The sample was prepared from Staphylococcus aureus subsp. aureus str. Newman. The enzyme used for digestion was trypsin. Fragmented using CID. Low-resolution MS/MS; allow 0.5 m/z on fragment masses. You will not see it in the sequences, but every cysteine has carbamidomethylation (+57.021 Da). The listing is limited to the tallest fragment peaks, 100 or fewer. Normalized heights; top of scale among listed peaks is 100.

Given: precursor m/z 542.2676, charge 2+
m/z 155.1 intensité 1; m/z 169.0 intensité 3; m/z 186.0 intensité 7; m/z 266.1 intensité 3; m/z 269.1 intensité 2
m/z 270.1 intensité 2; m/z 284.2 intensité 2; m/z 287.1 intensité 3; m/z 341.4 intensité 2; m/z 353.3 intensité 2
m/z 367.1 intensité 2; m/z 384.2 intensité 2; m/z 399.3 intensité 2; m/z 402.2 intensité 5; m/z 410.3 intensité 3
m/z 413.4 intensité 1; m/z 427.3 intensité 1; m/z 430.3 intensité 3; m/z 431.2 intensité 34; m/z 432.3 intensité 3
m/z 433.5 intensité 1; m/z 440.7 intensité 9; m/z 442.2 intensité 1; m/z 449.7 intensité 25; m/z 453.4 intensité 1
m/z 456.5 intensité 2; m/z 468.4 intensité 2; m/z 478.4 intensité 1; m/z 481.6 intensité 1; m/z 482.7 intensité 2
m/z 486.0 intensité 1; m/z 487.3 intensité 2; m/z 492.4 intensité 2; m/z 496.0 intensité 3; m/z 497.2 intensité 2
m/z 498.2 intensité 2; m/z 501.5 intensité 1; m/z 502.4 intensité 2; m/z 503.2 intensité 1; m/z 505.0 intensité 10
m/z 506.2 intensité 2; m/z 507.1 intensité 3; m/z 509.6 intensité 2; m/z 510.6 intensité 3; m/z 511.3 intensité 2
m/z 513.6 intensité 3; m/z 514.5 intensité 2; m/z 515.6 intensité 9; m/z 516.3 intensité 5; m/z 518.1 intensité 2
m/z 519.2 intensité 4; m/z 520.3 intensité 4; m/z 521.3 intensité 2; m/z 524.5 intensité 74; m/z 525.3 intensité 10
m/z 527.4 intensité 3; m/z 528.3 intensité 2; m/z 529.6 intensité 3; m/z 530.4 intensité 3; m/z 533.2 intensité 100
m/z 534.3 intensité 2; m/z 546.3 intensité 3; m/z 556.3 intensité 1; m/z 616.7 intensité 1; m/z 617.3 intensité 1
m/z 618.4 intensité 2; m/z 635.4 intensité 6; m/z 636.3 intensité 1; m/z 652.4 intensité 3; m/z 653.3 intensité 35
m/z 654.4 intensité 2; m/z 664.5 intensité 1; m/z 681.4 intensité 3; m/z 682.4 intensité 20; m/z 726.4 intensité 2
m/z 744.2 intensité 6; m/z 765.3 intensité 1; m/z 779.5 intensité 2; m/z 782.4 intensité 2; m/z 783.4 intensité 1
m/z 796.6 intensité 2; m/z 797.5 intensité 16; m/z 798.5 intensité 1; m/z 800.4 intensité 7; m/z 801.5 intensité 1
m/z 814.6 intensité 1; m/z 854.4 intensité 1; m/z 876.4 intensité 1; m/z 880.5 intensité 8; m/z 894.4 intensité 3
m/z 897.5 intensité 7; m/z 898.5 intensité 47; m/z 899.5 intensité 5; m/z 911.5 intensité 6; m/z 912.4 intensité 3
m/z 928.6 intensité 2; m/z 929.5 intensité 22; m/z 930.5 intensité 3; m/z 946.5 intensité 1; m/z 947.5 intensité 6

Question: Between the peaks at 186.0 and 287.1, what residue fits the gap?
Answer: Measured gap 101.1 versus residue mass 101.0: a match to threonine (T).

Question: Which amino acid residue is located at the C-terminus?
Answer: K, that is, lysine.

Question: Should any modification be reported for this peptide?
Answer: Yes, the following: a heavy SILAC label on K5 and a heavy SILAC label on K9.

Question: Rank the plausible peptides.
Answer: GQTDK(+8.01)DFEK(+8.01)
ID confidence: 0.99

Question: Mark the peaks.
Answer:
- y3, 431.2
- y4, 546.3
- y5, 682.4
- y6, 797.5
- y6^2, 399.3
- y7, 898.5
- y7^2, 449.7
- b2, 186.0
- b3, 287.1
- b4, 402.2
- b6, 653.3
- b7, 800.4
- b8, 929.5
- y6-18, 779.5
- y7-18, 880.5
- y7-18^2, 440.7
- y8-18^2, 505.0
- b3-18, 269.1
- b4-18, 384.2
- b6-18, 635.4
- b8-18, 911.5
- parent-18^2, 533.2
- y3 isotope, 432.3
- b6 isotope, 654.4
- y6 isotope, 798.5
- b7 isotope, 801.5
- y7 isotope, 899.5
- b8 isotope, 930.5

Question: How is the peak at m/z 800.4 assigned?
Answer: m/z 800.4 corresponds to b7, i.e. the first 7 residues (GQTDKDF), charge 1+.

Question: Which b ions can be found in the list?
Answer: b2, b3, b4, b6, b7 and b8.